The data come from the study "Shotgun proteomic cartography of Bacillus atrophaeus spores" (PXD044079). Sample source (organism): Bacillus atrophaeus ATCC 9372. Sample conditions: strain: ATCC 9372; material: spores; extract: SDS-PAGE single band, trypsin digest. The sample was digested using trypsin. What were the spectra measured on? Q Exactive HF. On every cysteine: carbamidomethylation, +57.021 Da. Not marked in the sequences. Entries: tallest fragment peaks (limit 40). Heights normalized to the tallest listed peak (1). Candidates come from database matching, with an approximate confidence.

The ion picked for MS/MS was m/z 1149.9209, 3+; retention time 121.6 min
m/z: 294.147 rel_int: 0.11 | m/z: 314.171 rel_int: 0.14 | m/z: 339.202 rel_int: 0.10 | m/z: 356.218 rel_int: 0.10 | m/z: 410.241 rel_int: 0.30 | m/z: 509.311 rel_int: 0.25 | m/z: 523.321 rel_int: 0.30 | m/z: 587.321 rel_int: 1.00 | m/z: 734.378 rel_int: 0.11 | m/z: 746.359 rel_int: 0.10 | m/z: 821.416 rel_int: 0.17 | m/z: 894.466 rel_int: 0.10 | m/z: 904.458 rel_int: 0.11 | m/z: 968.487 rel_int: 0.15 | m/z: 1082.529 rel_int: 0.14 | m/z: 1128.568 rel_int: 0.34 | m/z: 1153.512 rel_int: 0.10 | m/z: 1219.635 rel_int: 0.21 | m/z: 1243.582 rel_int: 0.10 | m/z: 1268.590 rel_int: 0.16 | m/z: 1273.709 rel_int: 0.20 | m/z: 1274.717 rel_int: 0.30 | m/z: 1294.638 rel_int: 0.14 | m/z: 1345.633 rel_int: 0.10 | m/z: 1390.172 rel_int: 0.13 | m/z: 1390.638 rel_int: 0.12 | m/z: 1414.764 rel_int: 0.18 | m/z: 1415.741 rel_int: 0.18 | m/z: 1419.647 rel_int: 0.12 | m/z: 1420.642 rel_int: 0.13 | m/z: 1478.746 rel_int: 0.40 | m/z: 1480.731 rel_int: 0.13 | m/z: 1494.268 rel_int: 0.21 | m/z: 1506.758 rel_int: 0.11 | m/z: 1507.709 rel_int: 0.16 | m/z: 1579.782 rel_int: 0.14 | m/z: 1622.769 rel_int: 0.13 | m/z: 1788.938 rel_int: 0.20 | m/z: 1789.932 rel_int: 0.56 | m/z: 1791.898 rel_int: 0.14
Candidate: LAELSDQFAAADKYVFVTPLWNFSFPPVM(ox)K (0.90)
Calculated mass: 3446.7261 Da; Intensity explained: 36%; Source protein: FMN dependent NADH:quinone oxidoreductase (azoR, A0ABM5M1B0); Organism: Bacillus atrophaeus; Measured neutral mass: 3446.741 Da; Stretches of unproven order: L1-E3, L4-V17, P19-L20, P26-V28, M29-K30
Fragment matches:
- 294.147: y2
- 587.321: y5
- 734.378: y6
- 821.416: y7
- 968.487: y8
- 1082.529: y9
- 1268.590: y10
- 1478.746: y12
- 1579.782: y13
- 314.171: b3
- 523.321: y5-64